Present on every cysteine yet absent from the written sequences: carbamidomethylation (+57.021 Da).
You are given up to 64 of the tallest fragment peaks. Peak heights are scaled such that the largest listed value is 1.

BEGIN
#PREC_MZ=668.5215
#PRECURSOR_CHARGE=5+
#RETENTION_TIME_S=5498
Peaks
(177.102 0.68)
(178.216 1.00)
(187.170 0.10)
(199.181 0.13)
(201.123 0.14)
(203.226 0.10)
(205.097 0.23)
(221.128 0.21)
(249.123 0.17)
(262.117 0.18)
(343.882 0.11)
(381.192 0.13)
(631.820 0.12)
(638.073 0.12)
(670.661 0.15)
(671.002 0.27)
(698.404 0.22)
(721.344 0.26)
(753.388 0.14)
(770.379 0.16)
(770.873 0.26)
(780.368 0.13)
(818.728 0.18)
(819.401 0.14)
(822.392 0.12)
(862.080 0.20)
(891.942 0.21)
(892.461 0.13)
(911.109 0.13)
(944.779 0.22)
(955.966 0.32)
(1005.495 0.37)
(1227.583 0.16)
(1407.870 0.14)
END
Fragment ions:
- y12++, 770.379
- y14++, 955.966
- y15++, 1005.495
- y15+++, 670.661
- y19++, 1227.583
- y19+++, 818.728
- b2, 205.097
- b3, 262.117
- y10-H2O++, 631.820
- a2, 177.102
Suggested sequence: GFGFVTFESEDIVEK(+114.04)VCEIHFHEINNK - 50% or GFGFVTFESEDIVEKVCEIHFHEINNK(+114.04) - 10%
Neutral mass: 3337.571 Da

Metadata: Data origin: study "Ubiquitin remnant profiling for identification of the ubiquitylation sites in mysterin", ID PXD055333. The sample material stems from Homo sapiens. The protein sample was treated with trypsin for digestion. Peptides were fragmented with HCD and the spectra were recorded on Orbitrap Fusion Lumos.